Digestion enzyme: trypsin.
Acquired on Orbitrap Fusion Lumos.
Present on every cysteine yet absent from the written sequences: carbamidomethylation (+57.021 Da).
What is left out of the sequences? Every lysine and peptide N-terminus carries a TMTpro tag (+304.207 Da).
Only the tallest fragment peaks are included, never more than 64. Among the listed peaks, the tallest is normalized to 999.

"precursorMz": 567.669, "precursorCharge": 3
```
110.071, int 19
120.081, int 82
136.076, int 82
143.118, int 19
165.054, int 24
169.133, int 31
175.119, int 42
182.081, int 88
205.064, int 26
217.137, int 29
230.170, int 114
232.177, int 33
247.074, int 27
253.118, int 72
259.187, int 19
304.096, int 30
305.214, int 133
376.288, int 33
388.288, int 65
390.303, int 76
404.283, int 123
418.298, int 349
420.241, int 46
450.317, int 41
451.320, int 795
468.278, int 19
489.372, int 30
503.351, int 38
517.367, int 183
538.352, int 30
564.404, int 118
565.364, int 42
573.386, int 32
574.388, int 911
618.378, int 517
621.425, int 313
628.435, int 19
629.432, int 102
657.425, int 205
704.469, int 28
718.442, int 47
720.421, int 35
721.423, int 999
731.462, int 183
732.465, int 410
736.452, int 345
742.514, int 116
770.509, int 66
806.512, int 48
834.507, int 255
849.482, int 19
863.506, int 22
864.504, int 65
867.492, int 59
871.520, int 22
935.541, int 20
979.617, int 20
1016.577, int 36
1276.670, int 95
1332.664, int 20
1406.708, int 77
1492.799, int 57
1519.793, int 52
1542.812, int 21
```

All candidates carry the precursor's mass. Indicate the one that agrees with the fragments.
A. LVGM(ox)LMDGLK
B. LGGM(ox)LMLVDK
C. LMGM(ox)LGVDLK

LVGM(ox)LMDGLK, option A. Tally of matched b and y ions: 10 for A, 2 for B and 3 for C.

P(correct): 0.99
Ions assigned: y1+ = 451.320 | y2+ = 564.404 | y3+ = 621.425 | y4+ = 736.452 | y5+ = 867.492 | b1+ = 418.298 | b2+ = 517.367 | b3+ = 574.388 | b4+ = 721.423 | b5+ = 834.507 | y4-H2O+ = 718.442 | y5-H2O+ = 849.482 | b4-CH4SO+ = 657.425 | b5-CH4SO+ = 770.509 | b7-CH4SO+ = 1016.577 | a1+ = 390.303 | a2+ = 489.372 | a5+ = 806.512 | GM(ox) internal = 205.064 | MD internal = 247.074 | MDG internal = 304.096 | whole tag = 305.214